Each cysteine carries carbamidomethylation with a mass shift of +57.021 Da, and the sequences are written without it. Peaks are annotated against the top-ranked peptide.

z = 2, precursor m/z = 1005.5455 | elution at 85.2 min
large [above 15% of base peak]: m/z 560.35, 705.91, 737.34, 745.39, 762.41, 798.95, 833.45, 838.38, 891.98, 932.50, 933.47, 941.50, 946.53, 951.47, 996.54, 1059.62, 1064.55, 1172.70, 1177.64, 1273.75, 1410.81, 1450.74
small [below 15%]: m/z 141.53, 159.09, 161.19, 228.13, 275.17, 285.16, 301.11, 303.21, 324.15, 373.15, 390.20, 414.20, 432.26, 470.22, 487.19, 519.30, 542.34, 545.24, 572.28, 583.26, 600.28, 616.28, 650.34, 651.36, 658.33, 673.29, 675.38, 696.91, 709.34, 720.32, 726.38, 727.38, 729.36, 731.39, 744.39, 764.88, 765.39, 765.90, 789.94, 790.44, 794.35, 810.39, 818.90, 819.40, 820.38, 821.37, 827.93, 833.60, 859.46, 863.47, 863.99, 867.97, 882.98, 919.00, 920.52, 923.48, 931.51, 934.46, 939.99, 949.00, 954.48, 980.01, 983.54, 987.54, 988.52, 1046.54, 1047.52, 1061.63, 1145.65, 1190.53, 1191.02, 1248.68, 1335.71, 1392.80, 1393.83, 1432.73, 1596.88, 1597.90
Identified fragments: y3 at 432.26, y4 at 560.35, y5 at 675.38, y6 at 762.41, y7 at 833.45, y8 at 946.53, y9 at 1059.62, y10 at 1172.70, y11 at 1273.75, y12 at 1410.81, y12^2 at 705.91, y13 at 1596.88, y13^2 at 798.95, y14^2 at 863.47, y15^2 at 891.98, y16^2 at 949.00, b2 at 228.13, b3 at 285.16, b4 at 414.20, b5 at 600.28, b6 at 737.34, b7 at 838.38, b8 at 951.47, b9 at 1064.55, b10 at 1177.64, b11 at 1248.68, b12 at 1335.71, b13 at 1450.74, b15^2 at 867.97, b16^2 at 932.50, y4-H2O at 542.34, y6-NH3 at 745.39, y12-H2O at 1392.80, y12-H2O^2 at 696.91, y13-H2O^2 at 789.94, y13-NH3^2 at 790.44, y15-H2O^2 at 882.98, y16-H2O^2 at 939.99, b5-NH3 at 583.26, b6-NH3 at 720.32, b7-H2O at 820.38, b8-H2O at 933.47, b9-H2O at 1046.54, b9-NH3 at 1047.52, b13-H2O at 1432.73, b15-NH3^2 at 859.46, b16-H2O^2 at 923.48, a5 at 572.28, a6 at 709.34, a7 at 810.39, prec-H2O^2 at 996.54, int NGE at 301.11, int WH at 324.15, int GEW at 373.15, int NGEW at 487.19, Imm-W at 159.09
Ranked matches:
1. INGEWHTIILASDKREK - 0.99
Monoisotopic mass: 2009.0694 Da
Intensity explained: 79%
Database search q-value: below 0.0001
Precursor neutral mass: 2009.076 Da
Stretches of unproven order: none

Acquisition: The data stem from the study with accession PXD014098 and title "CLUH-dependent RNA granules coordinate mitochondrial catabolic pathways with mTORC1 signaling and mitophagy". This one is from Mus musculus. Conditions of this sample: material: primary hepatocytes; genotype: liver-specific Cluh knockout. Protein digestion was performed with trypsin. Mass spectrometer Q Exactive, fragmentation HCD.